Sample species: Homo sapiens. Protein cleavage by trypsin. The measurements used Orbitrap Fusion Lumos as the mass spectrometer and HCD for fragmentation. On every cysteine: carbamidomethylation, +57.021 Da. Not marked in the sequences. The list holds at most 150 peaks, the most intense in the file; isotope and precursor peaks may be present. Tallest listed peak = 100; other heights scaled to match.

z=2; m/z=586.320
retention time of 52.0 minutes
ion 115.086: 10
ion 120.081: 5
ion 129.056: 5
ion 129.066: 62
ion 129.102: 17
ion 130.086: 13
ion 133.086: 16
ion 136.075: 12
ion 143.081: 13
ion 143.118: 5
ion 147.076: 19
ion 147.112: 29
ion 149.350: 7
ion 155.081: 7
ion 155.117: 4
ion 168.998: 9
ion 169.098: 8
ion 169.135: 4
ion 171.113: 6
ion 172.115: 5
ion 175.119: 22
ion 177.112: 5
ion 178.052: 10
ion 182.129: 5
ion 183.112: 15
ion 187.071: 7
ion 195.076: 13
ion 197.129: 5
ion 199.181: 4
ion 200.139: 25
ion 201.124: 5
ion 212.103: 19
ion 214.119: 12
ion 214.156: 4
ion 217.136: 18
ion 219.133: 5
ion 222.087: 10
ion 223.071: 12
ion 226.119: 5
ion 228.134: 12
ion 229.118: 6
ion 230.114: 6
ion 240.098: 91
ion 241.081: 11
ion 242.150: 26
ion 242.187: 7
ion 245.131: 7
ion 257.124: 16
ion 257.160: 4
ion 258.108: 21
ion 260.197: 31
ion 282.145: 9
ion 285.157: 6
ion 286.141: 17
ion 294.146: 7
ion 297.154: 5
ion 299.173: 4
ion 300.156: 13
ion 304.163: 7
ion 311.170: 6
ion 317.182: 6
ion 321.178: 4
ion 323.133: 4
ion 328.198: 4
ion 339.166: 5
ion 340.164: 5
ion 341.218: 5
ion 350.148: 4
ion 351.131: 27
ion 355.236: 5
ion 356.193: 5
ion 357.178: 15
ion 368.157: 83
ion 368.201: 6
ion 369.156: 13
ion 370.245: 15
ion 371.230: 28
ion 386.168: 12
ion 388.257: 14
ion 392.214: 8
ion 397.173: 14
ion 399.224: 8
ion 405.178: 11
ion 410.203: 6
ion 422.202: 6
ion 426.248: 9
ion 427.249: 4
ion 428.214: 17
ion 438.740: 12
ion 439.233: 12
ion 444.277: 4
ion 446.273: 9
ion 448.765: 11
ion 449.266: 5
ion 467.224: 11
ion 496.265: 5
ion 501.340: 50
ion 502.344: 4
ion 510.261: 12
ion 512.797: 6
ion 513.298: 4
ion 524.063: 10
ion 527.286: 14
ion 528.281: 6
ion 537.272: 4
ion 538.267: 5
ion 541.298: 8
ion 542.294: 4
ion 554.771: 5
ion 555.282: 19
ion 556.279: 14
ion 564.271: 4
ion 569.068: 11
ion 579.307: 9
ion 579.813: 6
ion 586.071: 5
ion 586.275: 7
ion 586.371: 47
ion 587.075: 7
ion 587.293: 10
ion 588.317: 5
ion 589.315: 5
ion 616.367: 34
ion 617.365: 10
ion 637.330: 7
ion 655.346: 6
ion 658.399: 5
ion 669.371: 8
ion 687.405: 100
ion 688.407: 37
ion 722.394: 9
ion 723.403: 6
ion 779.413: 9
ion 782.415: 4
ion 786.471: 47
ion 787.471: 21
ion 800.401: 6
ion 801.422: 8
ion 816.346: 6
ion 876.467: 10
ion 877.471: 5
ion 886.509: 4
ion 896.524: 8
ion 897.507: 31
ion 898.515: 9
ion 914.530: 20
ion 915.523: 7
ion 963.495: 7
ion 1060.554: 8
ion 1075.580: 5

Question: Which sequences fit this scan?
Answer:
* EQQVADLQLK	0.99

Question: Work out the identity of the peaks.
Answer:
129.102  y1-H2O
130.086  y1-NH3
143.118  int VA-CO
147.112  y1
171.113  int VA
187.071  int AD
200.139  int QV-CO
201.124  int DL-CO
214.156  int LQ-CO
228.134  int QV
229.118  int DL
230.114  a2
240.098  b2-H2O
241.081  b2-NH3
242.150  int LQ
242.187  y2-H2O
257.124  int QQ
258.108  b2
260.197  y2
286.141  int VAD
299.173  int QVA
300.156  int ADL
355.236  int LQL
356.193  int QQV
357.178  int DLQ
368.157  b3-H2O
370.245  y3-H2O
371.230  y3-NH3
386.168  b3
388.257  y3
399.224  int VADL
428.214  int ADLQ
448.765  y8-H2O++
449.266  y8-H2O++ iso1
467.224  b4-H2O
501.340  y4
502.344  y4 iso1
512.797  y9-H2O++
513.298  y9-H2O++ iso1
538.267  b5-H2O
616.367  y5
617.365  y5 iso1
687.405  y6
688.407  y6 iso1
786.471  y7
787.471  y7 iso1
896.524  y8-H2O
897.507  y8-NH3
898.515  y8-NH3 iso1
914.530  y8

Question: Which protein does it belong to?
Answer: Early endosome antigen 1 (EEA1, Q15075), residues 452 to 461.

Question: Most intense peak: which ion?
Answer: At m/z 687.405 the ion is y6, which denotes the last 6 residues (ADLQLK), charge 1+.

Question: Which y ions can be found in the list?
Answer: y1, y2, y3, y4, y5, y6, y7 and y8.

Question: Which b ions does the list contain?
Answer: b2 and b3.